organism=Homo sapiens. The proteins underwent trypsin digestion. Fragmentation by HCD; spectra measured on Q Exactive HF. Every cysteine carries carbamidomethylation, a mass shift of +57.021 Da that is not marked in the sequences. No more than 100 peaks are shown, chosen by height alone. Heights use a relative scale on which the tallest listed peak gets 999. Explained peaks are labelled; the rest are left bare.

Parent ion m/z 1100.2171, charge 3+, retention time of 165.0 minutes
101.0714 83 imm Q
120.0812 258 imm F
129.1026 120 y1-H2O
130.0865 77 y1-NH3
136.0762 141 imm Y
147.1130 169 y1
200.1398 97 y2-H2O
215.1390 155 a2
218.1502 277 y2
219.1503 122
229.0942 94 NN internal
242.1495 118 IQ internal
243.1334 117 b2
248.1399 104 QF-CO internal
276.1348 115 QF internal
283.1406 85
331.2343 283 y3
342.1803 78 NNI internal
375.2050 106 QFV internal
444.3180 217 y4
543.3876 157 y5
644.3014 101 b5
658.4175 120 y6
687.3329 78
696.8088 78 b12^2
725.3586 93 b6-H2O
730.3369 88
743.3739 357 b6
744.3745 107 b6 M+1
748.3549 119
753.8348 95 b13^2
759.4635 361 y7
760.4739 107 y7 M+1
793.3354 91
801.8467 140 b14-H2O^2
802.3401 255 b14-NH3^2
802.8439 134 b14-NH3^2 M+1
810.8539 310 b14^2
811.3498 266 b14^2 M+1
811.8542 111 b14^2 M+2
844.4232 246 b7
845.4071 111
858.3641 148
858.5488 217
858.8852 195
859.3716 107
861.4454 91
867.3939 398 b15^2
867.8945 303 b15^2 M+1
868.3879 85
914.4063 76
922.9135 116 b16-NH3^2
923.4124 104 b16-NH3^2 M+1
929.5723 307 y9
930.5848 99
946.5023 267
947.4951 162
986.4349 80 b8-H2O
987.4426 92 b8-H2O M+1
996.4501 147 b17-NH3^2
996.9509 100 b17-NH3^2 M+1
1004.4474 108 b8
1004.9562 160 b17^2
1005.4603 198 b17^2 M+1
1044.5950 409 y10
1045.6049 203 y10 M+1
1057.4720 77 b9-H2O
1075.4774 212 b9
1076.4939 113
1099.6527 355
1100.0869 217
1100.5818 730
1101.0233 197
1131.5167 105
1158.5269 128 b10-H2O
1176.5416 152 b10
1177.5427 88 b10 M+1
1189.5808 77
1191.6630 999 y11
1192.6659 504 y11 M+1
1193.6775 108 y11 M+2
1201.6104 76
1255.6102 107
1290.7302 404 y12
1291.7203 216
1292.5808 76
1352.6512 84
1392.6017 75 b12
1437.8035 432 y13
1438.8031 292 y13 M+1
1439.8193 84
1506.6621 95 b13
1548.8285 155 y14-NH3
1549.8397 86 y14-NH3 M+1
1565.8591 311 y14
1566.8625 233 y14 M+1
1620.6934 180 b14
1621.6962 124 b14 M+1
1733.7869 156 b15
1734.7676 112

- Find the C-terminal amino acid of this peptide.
  Lysine, i.e. K.

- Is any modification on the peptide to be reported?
  Nope.

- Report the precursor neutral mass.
  A neutral mass of 3297.629 Da follows from (m/z − 1.00728) × 3.

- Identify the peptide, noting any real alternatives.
  EIYTHVTCATDTNNIQFVFDAVTDVIIAK
Confidence: 0.99

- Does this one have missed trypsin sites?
  None were missed.

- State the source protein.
  Isoform Alpha-2 of Guanine nucleotide-binding protein G(o) subunit alpha (GNAO1, P09471-2), residues 318 to 346.